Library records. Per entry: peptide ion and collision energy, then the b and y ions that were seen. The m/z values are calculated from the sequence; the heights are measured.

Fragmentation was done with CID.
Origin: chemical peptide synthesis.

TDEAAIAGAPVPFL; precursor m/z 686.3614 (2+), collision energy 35
217.082 2 = b2; 279.170 3 = y2; 346.124 1 = b3; 376.223 29 = y3; 417.162 2 = b4;
475.292 1 = y4; 488.199 8 = b5; 572.344 21 = y5; 601.283 71 = b6; 643.381 10 = y6;
672.320 15 = b7; 700.403 16 = y7; 729.341 6 = b8; 771.440 100 = y8; 800.378 19 = b9;
884.524 9 = y9; 897.431 1 = b10; 955.561 2 = y10; 996.500 37 = b11; 1026.598 1 = y11;
1093.552 3 = b12; 1155.641 1 = y12; 1240.621 2 = b13

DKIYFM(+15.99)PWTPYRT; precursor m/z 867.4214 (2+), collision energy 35
244.129 1 = b2; 276.167 1 = y2; 357.213 11 = b3; 439.230 1 = y3; 456.220 1 = b7 2+;
460.735 1 = y7 2+; 520.277 10 = b4; 534.253 1 = y8 2+; 536.283 48 = y4; 549.260 1 = b8 2+;
607.787 1 = y9 2+; 637.330 22 = y5; 648.310 1 = b10 2+; 667.345 15 = b5; 689.318 1 = y10 2+;
745.860 4 = y11 2+; 807.892 26 = b12 2+; 809.908 43 = y12 2+; 814.380 26 = b6; 823.410 6 = y6;
911.433 2 = b7; 920.462 100 = y7; 1067.498 31 = y8; 1097.512 10 = b8; 1198.560 22 = b9;
1214.566 31 = y9; 1295.613 1 = b10; 1377.630 47 = y10; 1458.676 1 = b11; 1490.714 14 = y11;
1618.809 1 = y12

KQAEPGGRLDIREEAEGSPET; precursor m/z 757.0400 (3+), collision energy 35
229.124 1 = b4 2+; 249.108 1 = y2; 257.161 2 = b2; 277.650 1 = b5 2+; 306.161 1 = b6 2+;
328.198 4 = b3; 346.161 13 = y3; 433.193 1 = y4; 457.241 4 = b4; 469.264 2 = b9 2+;
490.214 2 = y5; 526.778 15 = b10 2+; 554.293 2 = b5; 583.320 6 = b11 2+; 609.286 3 = y11 2+;
611.315 5 = b6; 619.257 5 = y6; 661.370 5 = b12 2+; 668.336 12 = b7; 690.294 3 = y7;
723.341 10 = y13 2+; 725.892 16 = b13 2+; 790.413 9 = b14 2+; 801.392 2 = y14 2+; 819.337 3 = y8;
824.437 2 = b8; 829.903 2 = y15 2+; 858.413 4 = y16 2+; 890.453 25 = b16 2+; 906.940 73 = y17 2+;
918.964 10 = b17 2+; 937.521 7 = b9; 948.379 7 = y9; 962.480 60 = b18 2+; 971.461 13 = y18 2+;
1006.980 87 = y19 2+; 1052.548 8 = b10; 1071.009 100 = y20 2+; 1075.527 44 = b20 2+; 1104.480 2 = y10;
1165.632 1 = b11; 1217.564 24 = y11; 1321.734 1 = b12; 1332.591 1 = y12; 1445.675 1 = y13;
1450.776 1 = b13; 1650.856 1 = b15